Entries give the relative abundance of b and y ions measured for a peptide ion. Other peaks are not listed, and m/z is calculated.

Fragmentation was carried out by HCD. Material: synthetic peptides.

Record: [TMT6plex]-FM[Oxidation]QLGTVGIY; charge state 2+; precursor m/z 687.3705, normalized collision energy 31
	m_z=182.081 | int=15 | label=y(1)
	m_z=295.165 | int=6 | label=y(2)
	m_z=524.274 | int=3 | label=b(2)
	m_z=652.333 | int=19 | label=b(3)
	m_z=765.417 | int=20 | label=b(4)
	m_z=822.438 | int=16 | label=b(5)
	m_z=923.486 | int=45 | label=b(6)
	m_z=1022.554 | int=19 | label=b(7)
	m_z=1079.576 | int=100 | label=b(8)
	m_z=1192.660 | int=4 | label=b(9)

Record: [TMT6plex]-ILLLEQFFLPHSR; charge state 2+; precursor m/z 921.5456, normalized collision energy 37
	m_z=175.119 | int=19 | label=y(1)
	m_z=262.151 | int=7 | label=y(2)
	m_z=343.254 | int=100 | label=b(1)
	m_z=456.338 | int=89 | label=b(2)
	m_z=496.263 | int=60 | label=y(4)
	m_z=569.422 | int=69 | label=b(3)
	m_z=609.347 | int=15 | label=y(5)
	m_z=682.506 | int=37 | label=b(4)
	m_z=756.415 | int=10 | label=y(6)
	m_z=811.549 | int=28 | label=b(5)
	m_z=903.484 | int=16 | label=y(7)
	m_z=939.608 | int=28 | label=b(6)
	m_z=1031.542 | int=35 | label=y(8)
	m_z=1086.676 | int=20 | label=b(7)
	m_z=1160.585 | int=40 | label=y(9)
	m_z=1233.745 | int=26 | label=b(8)
	m_z=1273.669 | int=42 | label=y(10)
	m_z=1346.828 | int=12 | label=b(9)
	m_z=1386.753 | int=35 | label=y(11)
	m_z=1499.837 | int=39 | label=y(12)
	m_z=1667.972 | int=6 | label=b(12)

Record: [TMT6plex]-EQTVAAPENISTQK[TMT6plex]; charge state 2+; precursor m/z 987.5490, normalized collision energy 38
	m_z=359.213 | int=46 | label=b(1)
	m_z=376.276 | int=44 | label=y(1)
	m_z=487.271 | int=43 | label=b(2)
	m_z=504.334 | int=25 | label=y(2)
	m_z=588.319 | int=71 | label=b(3)
	m_z=605.382 | int=26 | label=y(3)
	m_z=644.359 | int=1 | label=y(10)^2+
	m_z=687.387 | int=70 | label=b(4)
	m_z=692.414 | int=44 | label=y(4)
	m_z=758.425 | int=100 | label=b(5)
	m_z=805.498 | int=12 | label=y(5)
	m_z=829.462 | int=78 | label=b(6)
	m_z=919.541 | int=14 | label=y(6)
	m_z=926.514 | int=1 | label=b(7)
	m_z=1048.584 | int=3 | label=y(7)
	m_z=1055.557 | int=5 | label=b(8)
	m_z=1145.636 | int=62 | label=y(8)
	m_z=1169.600 | int=10 | label=b(9)
	m_z=1216.673 | int=21 | label=y(9)
	m_z=1282.684 | int=6 | label=b(10)
	m_z=1287.711 | int=19 | label=y(10)
	m_z=1369.716 | int=3 | label=b(11)
	m_z=1386.779 | int=5 | label=y(11)
	m_z=1470.764 | int=1 | label=b(12)
	m_z=1487.827 | int=3 | label=y(12)
	m_z=1598.822 | int=2 | label=b(13)
	m_z=1615.885 | int=1 | label=y(13)

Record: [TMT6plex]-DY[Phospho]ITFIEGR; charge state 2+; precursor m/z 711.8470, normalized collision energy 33
	m_z=175.119 | int=29 | label=y(1)
	m_z=232.140 | int=100 | label=y(2)
	m_z=345.197 | int=24 | label=b(1)
	m_z=361.183 | int=25 | label=y(3)
	m_z=474.267 | int=19 | label=y(4)
	m_z=588.227 | int=11 | label=b(2)
	m_z=621.336 | int=11 | label=y(5)
	m_z=701.311 | int=16 | label=b(3)
	m_z=722.383 | int=13 | label=y(6)
	m_z=802.359 | int=16 | label=b(4)
	m_z=835.467 | int=4 | label=y(7)
	m_z=949.427 | int=30 | label=b(5)
	m_z=1062.511 | int=23 | label=b(6)
	m_z=1078.497 | int=15 | label=y(8)
	m_z=1191.554 | int=29 | label=b(7)
	m_z=1248.575 | int=11 | label=b(8)

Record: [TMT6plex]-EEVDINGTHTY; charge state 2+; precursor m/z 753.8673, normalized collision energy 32
	m_z=182.081 | int=2 | label=y(1)
	m_z=283.129 | int=6 | label=y(2)
	m_z=359.213 | int=9 | label=b(1)
	m_z=420.188 | int=20 | label=y(3)
	m_z=488.255 | int=19 | label=b(2)
	m_z=578.257 | int=3 | label=y(5)
	m_z=587.324 | int=15 | label=b(3)
	m_z=612.807 | int=25 | label=b(9)^2+
	m_z=663.330 | int=30 | label=b(10)^2+
	m_z=692.300 | int=3 | label=y(6)
	m_z=702.351 | int=100 | label=b(4)
	m_z=805.384 | int=5 | label=y(7)
	m_z=815.435 | int=38 | label=b(5)
	m_z=920.411 | int=1 | label=y(8)
	m_z=929.478 | int=29 | label=b(6)
	m_z=986.499 | int=38 | label=b(7)
	m_z=1087.547 | int=67 | label=b(8)
	m_z=1148.522 | int=1 | label=y(10)
	m_z=1224.606 | int=1 | label=b(9)

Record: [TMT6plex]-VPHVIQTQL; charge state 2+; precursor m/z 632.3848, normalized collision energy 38
	m_z=132.102 | int=1 | label=y(1)
	m_z=260.160 | int=6 | label=y(2)
	m_z=329.239 | int=48 | label=b(1)
	m_z=331.713 | int=100 | label=b(4)^2+
	m_z=361.208 | int=5 | label=y(3)
	m_z=388.255 | int=31 | label=b(5)^2+
	m_z=426.291 | int=7 | label=b(2)
	m_z=452.284 | int=30 | label=b(6)^2+
	m_z=502.808 | int=7 | label=b(7)^2+
	m_z=563.350 | int=59 | label=b(3)
	m_z=566.837 | int=2 | label=b(8)^2+
	m_z=662.419 | int=32 | label=b(4)
	m_z=775.503 | int=17 | label=b(5)
	m_z=903.561 | int=5 | label=b(6)

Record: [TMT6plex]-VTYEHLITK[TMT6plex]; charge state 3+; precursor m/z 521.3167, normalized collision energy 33
	m_z=329.239 | int=3 | label=b(1)
	m_z=376.276 | int=14 | label=y(1)
	m_z=420.779 | int=5 | label=y(5)^2+
	m_z=430.229 | int=100 | label=b(5)^2+
	m_z=430.286 | int=5 | label=b(2)
	m_z=477.323 | int=57 | label=y(2)
	m_z=486.771 | int=20 | label=b(6)^2+
	m_z=543.313 | int=3 | label=b(7)^2+
	m_z=590.407 | int=45 | label=y(3)
	m_z=593.350 | int=5 | label=b(3)
	m_z=703.492 | int=12 | label=y(4)
	m_z=722.392 | int=35 | label=b(4)
	m_z=859.451 | int=5 | label=b(5)

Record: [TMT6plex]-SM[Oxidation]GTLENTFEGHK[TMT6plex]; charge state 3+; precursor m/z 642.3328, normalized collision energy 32
	m_z=257.171 | int=47 | label=y(2)^2+
	m_z=285.682 | int=41 | label=y(3)^2+
	m_z=317.202 | int=6 | label=b(1)
	m_z=350.203 | int=21 | label=y(4)^2+
	m_z=376.276 | int=82 | label=y(1)
	m_z=423.737 | int=24 | label=y(5)^2+
	m_z=464.238 | int=5 | label=b(2)
	m_z=474.261 | int=14 | label=y(6)^2+
	m_z=513.335 | int=41 | label=y(2)
	m_z=521.259 | int=3 | label=b(3)
	m_z=570.356 | int=100 | label=y(3)
	m_z=595.804 | int=3 | label=y(8)^2+
	m_z=622.307 | int=29 | label=b(4)
	m_z=652.346 | int=2 | label=y(9)^2+
	m_z=699.399 | int=68 | label=y(4)
	m_z=735.391 | int=33 | label=b(5)
	m_z=775.361 | int=2 | label=b(12)^2+
	m_z=804.898 | int=5 | label=y(12)^2+
	m_z=846.467 | int=32 | label=y(5)
	m_z=864.433 | int=32 | label=b(6)
	m_z=947.515 | int=9 | label=y(6)
	m_z=978.476 | int=18 | label=b(7)
	m_z=1061.558 | int=12 | label=y(7)
	m_z=1079.524 | int=15 | label=b(8)
	m_z=1190.600 | int=3 | label=y(8)
	m_z=1226.592 | int=3 | label=b(9)
	m_z=1355.635 | int=3 | label=b(10)
	m_z=1412.656 | int=5 | label=b(11)

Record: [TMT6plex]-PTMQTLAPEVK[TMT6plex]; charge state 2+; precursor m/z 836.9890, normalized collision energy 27
	m_z=376.276 | int=47 | label=y(1)
	m_z=428.271 | int=18 | label=b(2)
	m_z=475.344 | int=33 | label=y(2)
	m_z=559.311 | int=22 | label=b(3)
	m_z=604.387 | int=3 | label=y(3)
	m_z=687.370 | int=27 | label=b(4)
	m_z=701.440 | int=100 | label=y(4)
	m_z=772.477 | int=42 | label=y(5)
	m_z=788.417 | int=27 | label=b(5)
	m_z=885.561 | int=16 | label=y(6)
	m_z=901.501 | int=35 | label=b(6)
	m_z=972.539 | int=63 | label=b(7)
	m_z=986.608 | int=14 | label=y(7)
	m_z=1114.667 | int=8 | label=y(8)
	m_z=1198.634 | int=10 | label=b(9)
	m_z=1245.707 | int=4 | label=y(9)
	m_z=1297.702 | int=7 | label=b(10)
	m_z=1346.755 | int=2 | label=y(10)

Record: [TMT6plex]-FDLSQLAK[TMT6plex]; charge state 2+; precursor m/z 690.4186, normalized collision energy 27
	m_z=376.276 | int=37 | label=y(1)
	m_z=377.239 | int=23 | label=b(1)
	m_z=447.313 | int=41 | label=y(2)
	m_z=492.266 | int=100 | label=b(2)
	m_z=560.397 | int=22 | label=y(3)
	m_z=605.350 | int=30 | label=b(3)
	m_z=688.456 | int=20 | label=y(4)
	m_z=692.382 | int=18 | label=b(4)
	m_z=775.488 | int=32 | label=y(5)
	m_z=820.440 | int=17 | label=b(5)
	m_z=888.572 | int=57 | label=y(6)
	m_z=933.524 | int=21 | label=b(6)
	m_z=1003.599 | int=22 | label=y(7)
	m_z=1004.561 | int=23 | label=b(7)

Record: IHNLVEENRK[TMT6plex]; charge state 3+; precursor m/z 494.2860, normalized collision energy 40
	m_z=251.150 | int=53 | label=b(2)
	m_z=266.692 | int=4 | label=y(2)^2+
	m_z=323.714 | int=30 | label=y(3)^2+
	m_z=365.193 | int=16 | label=b(3)
	m_z=376.276 | int=24 | label=y(1)
	m_z=388.235 | int=16 | label=y(4)^2+
	m_z=452.756 | int=11 | label=y(5)^2+
	m_z=478.277 | int=2 | label=b(4)
	m_z=502.290 | int=22 | label=y(6)^2+
	m_z=558.832 | int=45 | label=y(7)^2+
	m_z=615.854 | int=100 | label=y(8)^2+
	m_z=646.420 | int=3 | label=y(3)
	m_z=684.383 | int=4 | label=y(9)^2+
	m_z=904.505 | int=7 | label=y(5)
	m_z=1003.573 | int=8 | label=y(6)